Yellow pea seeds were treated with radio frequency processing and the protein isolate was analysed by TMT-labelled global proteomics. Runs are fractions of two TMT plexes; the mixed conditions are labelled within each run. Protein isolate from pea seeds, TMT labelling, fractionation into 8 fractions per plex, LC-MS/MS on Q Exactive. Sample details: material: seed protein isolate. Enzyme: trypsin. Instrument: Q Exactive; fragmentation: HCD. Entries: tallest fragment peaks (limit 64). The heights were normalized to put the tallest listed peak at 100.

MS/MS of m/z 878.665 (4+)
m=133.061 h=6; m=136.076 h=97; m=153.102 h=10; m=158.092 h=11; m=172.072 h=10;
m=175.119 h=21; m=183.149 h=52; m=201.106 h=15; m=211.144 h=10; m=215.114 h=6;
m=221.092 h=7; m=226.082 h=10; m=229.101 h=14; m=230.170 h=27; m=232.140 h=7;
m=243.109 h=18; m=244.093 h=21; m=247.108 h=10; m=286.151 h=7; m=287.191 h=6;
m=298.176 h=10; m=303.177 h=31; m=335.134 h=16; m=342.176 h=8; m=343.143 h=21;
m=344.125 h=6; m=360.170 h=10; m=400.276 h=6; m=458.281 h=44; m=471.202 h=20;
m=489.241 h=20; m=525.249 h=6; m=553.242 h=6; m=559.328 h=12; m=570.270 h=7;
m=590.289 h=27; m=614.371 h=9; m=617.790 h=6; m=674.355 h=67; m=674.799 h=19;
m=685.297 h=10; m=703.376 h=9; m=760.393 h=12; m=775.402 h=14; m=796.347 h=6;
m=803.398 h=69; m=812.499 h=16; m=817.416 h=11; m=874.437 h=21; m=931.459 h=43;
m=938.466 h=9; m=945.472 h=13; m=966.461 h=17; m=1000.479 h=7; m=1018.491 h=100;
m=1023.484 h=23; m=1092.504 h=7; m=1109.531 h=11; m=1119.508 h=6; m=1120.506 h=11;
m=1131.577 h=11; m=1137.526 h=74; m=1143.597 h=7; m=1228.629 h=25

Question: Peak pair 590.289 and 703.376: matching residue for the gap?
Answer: Difference 113.087, in line with leucine or isoleucine (L/I) (residue mass 113.084).

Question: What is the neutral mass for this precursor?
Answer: That works out to 3510.631 Da: (m/z − 1.00728) × 4.

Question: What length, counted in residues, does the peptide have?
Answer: Residues: 31.

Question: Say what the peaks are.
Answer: y1 at 175.12 | y2 at 232.14 | y3 at 303.18 | y5 at 489.24 | y6 at 590.29 | y7 at 703.38 | y8 at 760.39 | y9 at 817.42 | y10 at 874.44 | y11 at 931.46 | y12 at 1018.49 | y13 at 1131.58 | y14 at 1228.63 | b1 at 458.28 | b2 at 559.33 | b3 at 674.36 | b4 at 803.40 | b5 at 966.46 | b6 at 1023.48 | b7 at 1137.53 | b8^2 at 617.79 | y1-NH3 at 158.09 | y2-NH3 at 215.11 | y3-NH3 at 286.15 | y12-H2O at 1000.48 | b7-H2O at 1119.51 | b7-NH3 at 1120.51 | b9-NH3^2 at 674.80 | a4 at 775.40 | a5 at 938.47 | a7 at 1109.53 | internal-GN at 172.07 | internal-PI-CO at 183.15 | internal-PM-CO at 201.11 | internal-PI at 211.14 | internal-YG at 221.09 | internal-PM at 229.10 | internal-NQ at 243.11 | internal-DQ at 244.09 | internal-PIS at 298.18 | internal-YGN at 335.13 | internal-NQV at 342.18 | internal-NPM at 343.14 | internal-PMNQ at 471.20 | internal-PMNQV at 570.27 | internal-PMNQVD at 685.30 | Y immonium at 136.08 | intact tag at 230.17

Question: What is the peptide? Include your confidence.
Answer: {"(tmt)-K(succ)TDEYGNPMNQVDQYGNPISGGGGLTGEAGR": "strong"}

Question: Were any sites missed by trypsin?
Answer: It has none.

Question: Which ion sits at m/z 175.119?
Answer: m/z 175.119 is y1: the last residue (R), charge 1+.

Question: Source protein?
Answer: Dehydrin DHN2 (DHN2, P28640, Pisum sativum), residues 14 to 44.